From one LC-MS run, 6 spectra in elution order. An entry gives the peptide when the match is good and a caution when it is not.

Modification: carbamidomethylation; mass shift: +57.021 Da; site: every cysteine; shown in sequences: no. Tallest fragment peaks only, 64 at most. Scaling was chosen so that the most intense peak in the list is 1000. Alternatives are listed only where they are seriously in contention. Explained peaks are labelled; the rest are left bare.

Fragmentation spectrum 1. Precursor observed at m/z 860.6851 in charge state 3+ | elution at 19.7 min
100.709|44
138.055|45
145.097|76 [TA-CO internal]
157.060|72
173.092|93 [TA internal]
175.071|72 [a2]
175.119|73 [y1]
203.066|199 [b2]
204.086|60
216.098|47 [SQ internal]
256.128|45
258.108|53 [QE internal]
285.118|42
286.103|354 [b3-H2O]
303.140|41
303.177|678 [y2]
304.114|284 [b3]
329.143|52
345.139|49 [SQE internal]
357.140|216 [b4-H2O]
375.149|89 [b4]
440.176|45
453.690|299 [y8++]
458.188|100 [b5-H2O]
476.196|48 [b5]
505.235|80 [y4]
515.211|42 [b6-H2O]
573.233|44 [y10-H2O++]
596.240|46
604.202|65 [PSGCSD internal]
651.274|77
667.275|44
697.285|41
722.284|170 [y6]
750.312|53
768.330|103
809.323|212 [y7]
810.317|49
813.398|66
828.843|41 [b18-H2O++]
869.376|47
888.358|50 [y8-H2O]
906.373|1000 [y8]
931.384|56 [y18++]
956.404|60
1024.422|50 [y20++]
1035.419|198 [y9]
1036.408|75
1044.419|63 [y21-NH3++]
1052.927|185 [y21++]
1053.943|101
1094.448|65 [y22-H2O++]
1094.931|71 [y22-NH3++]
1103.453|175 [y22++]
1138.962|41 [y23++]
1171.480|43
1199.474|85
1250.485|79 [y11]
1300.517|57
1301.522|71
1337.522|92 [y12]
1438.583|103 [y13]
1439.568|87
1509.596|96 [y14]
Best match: SDTATGGESAGHATSSQEPSGCSDQR 0.99
Formula: C97H154N34O47S | Neutral mass: 2579.033 Da | Residues whose order the peaks leave open: S1-D2, G7-E8, S9-H12, S16-Q17, G21-C22, S23-D24

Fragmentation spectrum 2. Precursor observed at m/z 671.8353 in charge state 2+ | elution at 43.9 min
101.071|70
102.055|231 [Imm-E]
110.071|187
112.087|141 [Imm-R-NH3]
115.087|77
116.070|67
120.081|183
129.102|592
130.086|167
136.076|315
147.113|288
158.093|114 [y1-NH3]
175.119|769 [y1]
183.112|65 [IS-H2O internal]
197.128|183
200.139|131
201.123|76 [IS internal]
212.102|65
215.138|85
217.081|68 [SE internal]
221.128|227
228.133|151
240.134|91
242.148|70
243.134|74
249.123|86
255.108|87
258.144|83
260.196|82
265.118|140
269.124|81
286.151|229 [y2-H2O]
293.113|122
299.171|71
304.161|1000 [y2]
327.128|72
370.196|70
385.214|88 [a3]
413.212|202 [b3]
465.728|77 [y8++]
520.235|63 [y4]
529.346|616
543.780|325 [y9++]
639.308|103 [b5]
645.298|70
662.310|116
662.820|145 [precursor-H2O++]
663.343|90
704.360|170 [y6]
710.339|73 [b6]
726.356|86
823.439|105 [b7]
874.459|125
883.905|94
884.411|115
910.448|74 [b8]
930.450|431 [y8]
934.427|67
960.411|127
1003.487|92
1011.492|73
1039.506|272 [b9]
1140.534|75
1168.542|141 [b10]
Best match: [Formyl]-IDRPEAISEER 0.75
Neutral mass: 1341.656 Da

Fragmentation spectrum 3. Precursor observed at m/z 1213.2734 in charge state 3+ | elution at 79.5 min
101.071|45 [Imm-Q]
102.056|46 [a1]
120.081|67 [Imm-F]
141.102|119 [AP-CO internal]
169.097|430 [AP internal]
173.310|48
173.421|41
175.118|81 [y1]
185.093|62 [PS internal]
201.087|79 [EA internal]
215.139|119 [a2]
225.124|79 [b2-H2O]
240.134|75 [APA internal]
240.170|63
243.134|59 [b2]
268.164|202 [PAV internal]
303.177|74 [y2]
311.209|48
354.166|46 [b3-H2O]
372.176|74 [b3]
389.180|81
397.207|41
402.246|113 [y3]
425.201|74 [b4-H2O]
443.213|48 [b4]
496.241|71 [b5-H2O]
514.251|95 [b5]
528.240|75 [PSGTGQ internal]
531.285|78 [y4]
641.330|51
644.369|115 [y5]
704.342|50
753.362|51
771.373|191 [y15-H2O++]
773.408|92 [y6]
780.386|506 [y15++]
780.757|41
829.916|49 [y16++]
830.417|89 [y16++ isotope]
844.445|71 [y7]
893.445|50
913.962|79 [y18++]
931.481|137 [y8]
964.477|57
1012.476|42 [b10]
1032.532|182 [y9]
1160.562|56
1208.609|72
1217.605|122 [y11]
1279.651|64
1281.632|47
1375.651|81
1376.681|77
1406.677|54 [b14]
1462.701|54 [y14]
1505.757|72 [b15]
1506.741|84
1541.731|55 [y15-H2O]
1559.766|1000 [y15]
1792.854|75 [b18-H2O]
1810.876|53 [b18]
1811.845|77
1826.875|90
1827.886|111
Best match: EIEAAGEALQSVHAVFSAPAVPSGTGQTSAELEVQR via the M+1 peak 0.80 or EIEAAGEALQ[Deamidated]SVHAVFSAPAVPSGTGQTSAELEVQR 0.05
Neutral mass: 3636.798 Da (M+1 peak)

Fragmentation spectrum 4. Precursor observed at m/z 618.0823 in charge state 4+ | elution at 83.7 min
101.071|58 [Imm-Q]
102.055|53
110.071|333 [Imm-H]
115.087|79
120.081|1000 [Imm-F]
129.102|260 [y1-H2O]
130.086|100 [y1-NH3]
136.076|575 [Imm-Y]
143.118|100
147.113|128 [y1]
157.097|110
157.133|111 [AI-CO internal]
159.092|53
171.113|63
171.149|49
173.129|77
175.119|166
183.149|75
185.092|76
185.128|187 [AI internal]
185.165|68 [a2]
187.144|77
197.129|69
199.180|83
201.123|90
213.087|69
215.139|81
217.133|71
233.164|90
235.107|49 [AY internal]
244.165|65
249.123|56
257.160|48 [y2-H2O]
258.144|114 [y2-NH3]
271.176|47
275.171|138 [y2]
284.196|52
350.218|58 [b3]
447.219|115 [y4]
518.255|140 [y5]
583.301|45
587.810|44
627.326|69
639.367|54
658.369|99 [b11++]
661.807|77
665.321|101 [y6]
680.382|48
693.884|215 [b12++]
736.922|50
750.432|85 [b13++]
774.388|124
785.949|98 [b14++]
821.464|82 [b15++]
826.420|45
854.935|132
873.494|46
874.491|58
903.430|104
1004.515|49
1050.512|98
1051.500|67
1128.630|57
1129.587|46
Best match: VLHNQLVLFHNAIAAYFAGN[Deamidated]QK 0.98
Formula: C115H173N31O30 | Neutral mass: 2468.300 Da | Residues whose order the peaks leave open: V1-H3, N4-N11, G19-N20

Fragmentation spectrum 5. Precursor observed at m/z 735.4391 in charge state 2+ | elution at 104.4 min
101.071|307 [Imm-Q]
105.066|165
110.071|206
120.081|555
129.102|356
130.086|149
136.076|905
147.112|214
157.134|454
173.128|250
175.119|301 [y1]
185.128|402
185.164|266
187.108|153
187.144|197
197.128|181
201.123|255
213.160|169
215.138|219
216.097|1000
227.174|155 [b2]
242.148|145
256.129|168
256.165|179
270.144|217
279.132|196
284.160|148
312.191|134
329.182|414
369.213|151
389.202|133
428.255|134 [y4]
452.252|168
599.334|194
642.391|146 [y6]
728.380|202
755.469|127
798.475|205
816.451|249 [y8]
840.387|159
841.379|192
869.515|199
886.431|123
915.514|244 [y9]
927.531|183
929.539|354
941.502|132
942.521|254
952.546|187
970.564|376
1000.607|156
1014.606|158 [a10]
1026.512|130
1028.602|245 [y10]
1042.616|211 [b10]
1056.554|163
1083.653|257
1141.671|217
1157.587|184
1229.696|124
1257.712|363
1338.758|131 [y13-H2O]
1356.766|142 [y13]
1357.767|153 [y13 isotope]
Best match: LISQIVSSITAS[Dehydrated]LR 0.35
Neutral mass: 1468.864 Da

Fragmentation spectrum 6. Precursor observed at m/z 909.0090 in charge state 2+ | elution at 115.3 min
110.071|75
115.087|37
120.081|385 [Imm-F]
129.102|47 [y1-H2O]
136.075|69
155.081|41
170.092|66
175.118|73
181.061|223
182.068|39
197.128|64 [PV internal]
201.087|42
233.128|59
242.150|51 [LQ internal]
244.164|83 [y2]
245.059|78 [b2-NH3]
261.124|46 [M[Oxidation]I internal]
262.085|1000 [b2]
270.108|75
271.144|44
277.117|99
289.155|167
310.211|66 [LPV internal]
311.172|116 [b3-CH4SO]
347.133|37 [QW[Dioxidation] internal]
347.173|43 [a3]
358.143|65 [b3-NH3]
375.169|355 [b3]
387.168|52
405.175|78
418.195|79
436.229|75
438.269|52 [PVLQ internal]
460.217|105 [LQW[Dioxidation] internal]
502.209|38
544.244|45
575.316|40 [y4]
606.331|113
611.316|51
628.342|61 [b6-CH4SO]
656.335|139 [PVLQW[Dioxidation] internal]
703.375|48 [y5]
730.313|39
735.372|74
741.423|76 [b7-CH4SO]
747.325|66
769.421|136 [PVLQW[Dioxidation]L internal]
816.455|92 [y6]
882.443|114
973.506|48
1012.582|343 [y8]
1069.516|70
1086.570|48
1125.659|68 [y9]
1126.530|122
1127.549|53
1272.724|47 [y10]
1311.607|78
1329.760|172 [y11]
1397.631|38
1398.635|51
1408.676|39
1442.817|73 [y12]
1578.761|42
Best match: NM[Oxidation]ILGFLPVLQW[Dioxidation]LPK 0.90
Formula: C87H137N19O21S | Neutral mass: 1816.003 Da | Residues whose order the peaks leave open: N1-M2, P8-V9, W12-L13, P14-K15

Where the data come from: Sample from Homo sapiens. The sample: strain: VCaP; material: prostate cancer cell line. Proteins were digested with trypsin. Instrument and fragmentation method: Q Exactive Plus, HCD.